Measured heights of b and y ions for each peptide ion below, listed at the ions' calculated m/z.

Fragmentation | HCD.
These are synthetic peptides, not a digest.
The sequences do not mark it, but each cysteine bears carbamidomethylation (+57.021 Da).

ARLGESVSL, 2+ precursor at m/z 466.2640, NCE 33
132.102 | 57 [y1]
219.134 | 100 [y2]
228.146 | 4 [b2]
264.150 | 1 [b5 2+]
307.666 | 2 [b6 2+]
318.202 | 1 [y3]
341.230 | 1 [b3]
357.201 | 1 [b7 2+]
398.251 | 2 [b4]
400.717 | 7 [b8 2+]
527.294 | 24 [b5]
614.326 | 89 [b6]
713.394 | 74 [b7]
800.426 | 37 [b8]

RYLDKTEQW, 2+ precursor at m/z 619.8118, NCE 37
205.097 | 14 [y1]
320.172 | 6 [b2]
333.156 | 3 [y2]
389.216 | 11 [b6 2+]
433.256 | 18 [b3]
453.738 | 6 [b7 2+]
517.767 | 8 [b8 2+]
548.283 | 100 [b4]
676.378 | 23 [b5]
777.425 | 8 [b6]
906.468 | 25 [b7]
1034.526 | 8 [b8]

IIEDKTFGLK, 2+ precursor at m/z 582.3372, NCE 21
147.113 | 6 [y1]
227.175 | 44 [b2]
356.218 | 4 [b3]
469.253 | 32 [y8 2+]
471.245 | 5 [b4]
525.795 | 39 [y9 2+]
565.334 | 5 [y5]
693.429 | 12 [y6]
808.456 | 21 [y7]
937.499 | 100 [y8]
1017.562 | 6 [b9]

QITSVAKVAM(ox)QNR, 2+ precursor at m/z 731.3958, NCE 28
175.119 | 16 [y1]
242.150 | 36 [b2]
343.198 | 9 [b3]
417.220 | 9 [y3]
430.230 | 7 [b4]
560.301 | 24 [y10 2+]
564.256 | 12 [y4]
600.335 | 16 [b6]
610.824 | 78 [y11 2+]
635.293 | 60 [y5]
667.366 | 19 [y12 2+]
728.430 | 12 [b7]
734.361 | 52 [y6]
827.499 | 17 [b8]
862.456 | 57 [y7]
933.493 | 100 [y8]
1032.562 | 14 [y9]
1119.594 | 26 [y10]
1220.642 | 69 [y11]

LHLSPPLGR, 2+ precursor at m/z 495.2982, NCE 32
175.119 | 5 [y1]
232.140 | 1 [y2]
251.150 | 95 [b2]
270.169 | 1 [y5 2+]
364.234 | 27 [b3]
438.756 | 28 [y8 2+]
442.277 | 4 [y4]
451.266 | 4 [b4]
539.330 | 37 [y5]
548.319 | 1 [b5]
626.362 | 70 [y6]
739.446 | 100 [y7]
876.505 | 2 [y8]

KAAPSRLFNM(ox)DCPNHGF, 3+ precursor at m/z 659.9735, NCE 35
166.086 | 29 [y1]
200.139 | 28 [b2]
223.108 | 12 [y2]
271.176 | 29 [b3]
286.135 | 2 [y5 2+]
306.185 | 2 [b6 2+]
360.167 | 100 [y3]
436.261 | 3 [b8 2+]
474.210 | 11 [y4]
493.283 | 4 [b9 2+]
571.262 | 43 [y5]
611.362 | 2 [b6]
624.314 | 14 [b11 2+]
704.329 | 11 [b12 2+]
731.293 | 29 [y6]
805.846 | 7 [y13 2+]
809.877 | 10 [b14 2+]
854.372 | 25 [y14 2+]
889.891 | 19 [y15 2+]
925.409 | 23 [y16 2+]

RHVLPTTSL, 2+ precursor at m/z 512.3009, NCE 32
110.071 | 2 [Imm-H]
132.102 | 15 [y1]
219.134 | 35 [y2]
253.664 | 7 [b4 2+]
294.167 | 5 [b2]
302.190 | 5 [b5 2+]
320.182 | 6 [y3]
352.714 | 6 [b6 2+]
393.236 | 16 [b3]
403.238 | 1 [b7 2+]
421.229 | 2 [y4]
446.754 | 2 [b8 2+]
506.320 | 100 [b4]
518.282 | 16 [y5]
603.373 | 2 [b5]
631.366 | 3 [y6]
704.420 | 20 [b6]
805.468 | 19 [b7]
892.500 | 9 [b8]

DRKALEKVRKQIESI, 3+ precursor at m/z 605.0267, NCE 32
132.102 | 36 [y1]
219.134 | 67 [y2]
272.135 | 6 [b2]
292.679 | 3 [b5 2+]
348.177 | 4 [y3]
400.230 | 3 [b3]
421.248 | 11 [b7 2+]
470.782 | 6 [b8 2+]
550.843 | 9 [y9 2+]
584.352 | 8 [b5]
612.880 | 11 [b10 2+]
676.910 | 33 [b11 2+]
713.394 | 19 [b6]
733.452 | 28 [b12 2+]
771.472 | 7 [y13 2+]
797.973 | 100 [b13 2+]
841.489 | 20 [b7]

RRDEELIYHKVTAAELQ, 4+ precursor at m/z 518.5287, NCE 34
147.076 | 35 [y1]
214.622 | 20 [b3 2+]
260.160 | 7 [y2]
279.143 | 5 [b4 2+]
313.210 | 2 [b2]
343.664 | 13 [b5 2+]
400.206 | 10 [b6 2+]
404.876 | 2 [b9 3+]
428.236 | 4 [b3]
447.574 | 16 [b10 3+]
456.749 | 15 [b7 2+]
480.597 | 15 [b11 3+]
514.279 | 17 [b12 3+]
537.958 | 35 [b13 3+]
538.280 | 45 [b8 2+]
557.279 | 5 [b4]
561.637 | 66 [b14 3+]
580.309 | 1 [y10 2+]
604.651 | 100 [b15 3+]
606.810 | 46 [b9 2+]
642.346 | 20 [b16 3+]
670.857 | 21 [b10 2+]
720.391 | 6 [b11 2+]
770.915 | 8 [b12 2+]
806.434 | 8 [b13 2+]
841.952 | 10 [b14 2+]
906.474 | 23 [b15 2+]
912.490 | 3 [b7]
1075.553 | 3 [b8]
1212.612 | 1 [b9]

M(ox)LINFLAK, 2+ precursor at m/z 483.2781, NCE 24
147.113 | 14 [y1]
218.150 | 19 [y2]
261.127 | 34 [b2]
331.234 | 6 [y3]
353.218 | 3 [y6 2+]
374.211 | 21 [b3]
478.302 | 9 [y4]
488.254 | 1 [b4]
592.345 | 51 [y5]
635.322 | 5 [b5]
705.429 | 100 [y6]
748.406 | 3 [b6]
818.513 | 17 [y7]
819.443 | 2 [b7]

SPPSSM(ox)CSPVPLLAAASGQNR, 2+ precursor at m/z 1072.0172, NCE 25
175.119 | 6 [y1]
185.092 | 14 [b2]
282.145 | 1 [b3]
289.162 | 4 [y2]
369.177 | 5 [b4]
417.220 | 1 [y3]
456.209 | 2 [b5]
474.242 | 10 [y4]
561.274 | 17 [y5]
603.244 | 9 [b6]
632.311 | 15 [y6]
703.348 | 22 [y7]
763.275 | 10 [b7]
774.385 | 25 [y8]
850.307 | 24 [b8]
887.469 | 17 [y9]
887.932 | 4 [y17 2+]
979.975 | 66 [y19 2+]
1028.501 | 44 [y20 2+]
1046.428 | 57 [b10]
1097.606 | 100 [y11]
1256.565 | 8 [b12]
1293.727 | 40 [y13]
1369.649 | 14 [b13]
1380.759 | 16 [y14]
1440.686 | 9 [b14]
1511.723 | 9 [b15]
1540.790 | 12 [y15]
1582.760 | 6 [b16]
1669.792 | 2 [b17]
1687.825 | 7 [y16]
1774.857 | 2 [y17]
1958.942 | 13 [y19]

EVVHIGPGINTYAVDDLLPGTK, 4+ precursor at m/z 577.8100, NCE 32
147.113 | 100 [y1]
201.621 | 42 [y4 2+]
229.118 | 17 [b2]
248.160 | 8 [y2]
402.235 | 68 [y4]
465.246 | 19 [b4]
508.780 | 10 [b10 2+]
515.319 | 10 [y5]
559.304 | 40 [b11 2+]
635.351 | 10 [b6]
640.835 | 6 [b12 2+]
676.354 | 24 [b13 2+]
725.888 | 6 [b14 2+]
743.430 | 8 [y7]
789.425 | 15 [b8]
858.457 | 15 [y8]
902.509 | 27 [b9]
957.525 | 8 [y9]
1016.552 | 10 [b10]
1081.560 | 9 [b21 2+]
1117.600 | 13 [b11]

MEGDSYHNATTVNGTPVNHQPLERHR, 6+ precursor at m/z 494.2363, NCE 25
175.119 | 7 [y1]
261.090 | 15 [b2]
358.197 | 1 [y8 3+]
396.211 | 2 [y9 3+]
404.233 | 8 [y6 2+]
429.234 | 3 [y10 3+]
433.139 | 2 [b4]
461.585 | 100 [y11 3+]
467.672 | 3 [b8 2+]
468.262 | 11 [y7 2+]
495.267 | 50 [y12 3+]
503.190 | 6 [b9 2+]
514.275 | 14 [y13 3+]
536.792 | 8 [y8 2+]
552.289 | 31 [y14 3+]
553.714 | 7 [b10 2+]
585.312 | 16 [y15 3+]
593.813 | 22 [y9 2+]
604.238 | 7 [b11 2+]
643.347 | 11 [y10 2+]
691.874 | 57 [y11 2+]
742.397 | 2 [y12 2+]
770.908 | 3 [y13 2+]
827.930 | 2 [y14 2+]
1005.373 | 2 [b9]

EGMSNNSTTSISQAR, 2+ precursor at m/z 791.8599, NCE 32
175.119 | 15 [y1]
187.071 | 22 [b2]
246.156 | 22 [y2]
318.112 | 12 [b3]
374.215 | 18 [y3]
405.144 | 6 [b4]
461.247 | 100 [y4]
519.187 | 4 [b5]
574.331 | 31 [y5]
633.230 | 3 [b6]
661.363 | 63 [y6]
762.410 | 74 [y7]
863.458 | 79 [y8]
950.490 | 80 [y9]
1064.533 | 53 [y10]
1178.576 | 33 [y11]
1265.608 | 38 [y12]